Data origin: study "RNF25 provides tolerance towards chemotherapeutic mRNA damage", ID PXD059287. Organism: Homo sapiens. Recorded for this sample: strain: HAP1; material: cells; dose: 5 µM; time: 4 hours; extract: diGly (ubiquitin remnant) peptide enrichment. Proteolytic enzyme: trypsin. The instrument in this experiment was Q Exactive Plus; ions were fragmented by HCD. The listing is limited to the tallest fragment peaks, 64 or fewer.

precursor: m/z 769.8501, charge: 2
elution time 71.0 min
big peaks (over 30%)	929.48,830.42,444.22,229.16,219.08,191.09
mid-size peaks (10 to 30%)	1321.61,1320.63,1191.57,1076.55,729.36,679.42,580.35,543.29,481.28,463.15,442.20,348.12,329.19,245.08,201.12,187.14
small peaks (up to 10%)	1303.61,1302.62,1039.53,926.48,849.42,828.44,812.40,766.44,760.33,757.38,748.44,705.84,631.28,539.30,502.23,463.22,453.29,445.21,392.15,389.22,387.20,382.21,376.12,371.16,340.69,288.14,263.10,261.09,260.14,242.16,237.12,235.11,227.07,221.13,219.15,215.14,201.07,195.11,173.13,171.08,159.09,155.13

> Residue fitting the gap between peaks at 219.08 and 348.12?
Taking the difference yields 129.04, in agreement with glutamate (E), residue mass 129.04.

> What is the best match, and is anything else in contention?
SMEDFVTWVDSSK[+8.0142]
Chance of being right: 0.99

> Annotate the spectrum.
155.13 y1
159.09 imm(W)
173.13 VT-28 internal
191.09 a2
201.07 b2-18
201.12 VT internal
219.08 b2
227.07 ED-18 internal
235.11 DF-28 internal
242.16 y2
245.08 ED internal
260.14 TW-28 internal
261.09 ME internal
263.10 DF internal
288.14 TW internal
329.19 y3
348.12 b3
376.12 MED internal
387.20 VTW internal
392.15 EDF internal
444.22 y4
463.15 b4
463.22 DFVT internal
502.23 TWVD internal
543.29 y5
729.36 y6
812.40 y7-18
830.42 y7
929.48 y8
1076.55 y9
1191.57 y10
1302.62 y11-18
1303.61 y11-17
1320.63 y11

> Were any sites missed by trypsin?
None were missed.

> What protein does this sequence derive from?
U3 small nucleolar ribonucleoprotein protein IMP3 (IMP3, Q9NV31), residues 153 to 165.

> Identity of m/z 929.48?
mz=929.48; ion=y8; description=the last 8 residues (VTWVDSSK), charge 1+